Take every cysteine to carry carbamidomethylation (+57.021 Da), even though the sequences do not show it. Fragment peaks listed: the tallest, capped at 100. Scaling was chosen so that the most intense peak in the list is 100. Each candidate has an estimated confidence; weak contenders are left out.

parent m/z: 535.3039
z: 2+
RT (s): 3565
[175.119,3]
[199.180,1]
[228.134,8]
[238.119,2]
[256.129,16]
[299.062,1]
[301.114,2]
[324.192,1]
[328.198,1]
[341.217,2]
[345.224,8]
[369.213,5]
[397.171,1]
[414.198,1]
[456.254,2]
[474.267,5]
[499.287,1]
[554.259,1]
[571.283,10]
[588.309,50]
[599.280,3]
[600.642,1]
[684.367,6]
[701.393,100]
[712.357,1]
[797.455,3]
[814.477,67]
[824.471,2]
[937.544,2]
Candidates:
* (+27.99)-NILLNEGIR (85%)
Mods: formylation on the N-terminus
Error: +0.5 ppm
Matched intensity: 95%
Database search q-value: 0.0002
Measured neutral mass: 1068.593 Da
Residues the ladder does not order: N1-I2, G7-I8
Assignments: [(175.119, "y1"), (228.134, "a2"), (238.119, "b2-H2O"), (256.129, "b2"), (301.114, "internal-NEG"), (328.198, "y3-NH3"), (341.217, "a3"), (345.224, "y3"), (369.213, "b3"), (414.198, "internal-LNEG"), (456.254, "y4-H2O"), (474.267, "y4"), (571.283, "y5-NH3"), (588.309, "y5"), (684.367, "y6-NH3"), (701.393, "y6"), (797.455, "y7-NH3"), (814.477, "y7")]

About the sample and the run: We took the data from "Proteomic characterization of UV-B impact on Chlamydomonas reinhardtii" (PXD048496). Sample: Chlamydomonas reinhardtii. Sample conditions: material: cells, membrane-enriched pellet; treatment: UV-B; time: 16 h; medium: High Salt Medium. Peptides were produced with trypsin as the protease. The instrument was Q Exactive HF.